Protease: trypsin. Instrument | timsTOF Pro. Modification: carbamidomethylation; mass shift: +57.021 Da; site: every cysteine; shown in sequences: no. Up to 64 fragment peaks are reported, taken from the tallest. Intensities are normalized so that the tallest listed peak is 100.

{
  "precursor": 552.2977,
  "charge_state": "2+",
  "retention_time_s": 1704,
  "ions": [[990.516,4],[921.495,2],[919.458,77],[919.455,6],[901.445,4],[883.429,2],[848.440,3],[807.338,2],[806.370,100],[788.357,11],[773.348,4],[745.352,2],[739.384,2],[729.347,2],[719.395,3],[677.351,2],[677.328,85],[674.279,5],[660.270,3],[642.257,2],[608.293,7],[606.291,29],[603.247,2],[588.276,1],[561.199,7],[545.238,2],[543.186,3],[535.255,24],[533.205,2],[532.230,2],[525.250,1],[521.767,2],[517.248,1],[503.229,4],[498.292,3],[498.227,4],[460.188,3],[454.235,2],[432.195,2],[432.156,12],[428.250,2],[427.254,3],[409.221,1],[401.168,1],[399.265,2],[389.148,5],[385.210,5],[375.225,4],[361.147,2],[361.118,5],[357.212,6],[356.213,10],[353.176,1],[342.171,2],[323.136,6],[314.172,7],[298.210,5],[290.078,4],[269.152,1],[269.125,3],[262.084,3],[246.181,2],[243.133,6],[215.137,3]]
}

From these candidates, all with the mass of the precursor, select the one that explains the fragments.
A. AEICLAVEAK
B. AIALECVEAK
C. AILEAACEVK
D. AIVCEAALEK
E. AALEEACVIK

Final answer: C, AILEAACEVK. Matched ions (b and y): 1 for A, 3 for B, 10 for C, 1 for D and 1 for E.

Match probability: 0.90
Fragment assignments: y2+ = 246.181; y3+ = 375.225; y4+ = 535.255; y5+ = 606.291; y6+ = 677.328; y7+ = 806.370; y8+ = 919.455; b3+ = 298.210; b4+ = 427.254; b5+ = 498.292; y3-H2O+ = 357.212; y4-H2O+ = 517.248; y5-H2O+ = 588.276; y7-H2O+ = 788.357; y8-H2O+ = 901.445; LE-CO internal = 215.137; LE internal = 243.133; CE-CO internal = 262.084; CE internal = 290.078; LEA internal = 314.172; ACE internal = 361.118; LEAA internal = 385.210; CEV internal = 389.148; EAAC internal = 432.156; ACEV internal = 460.188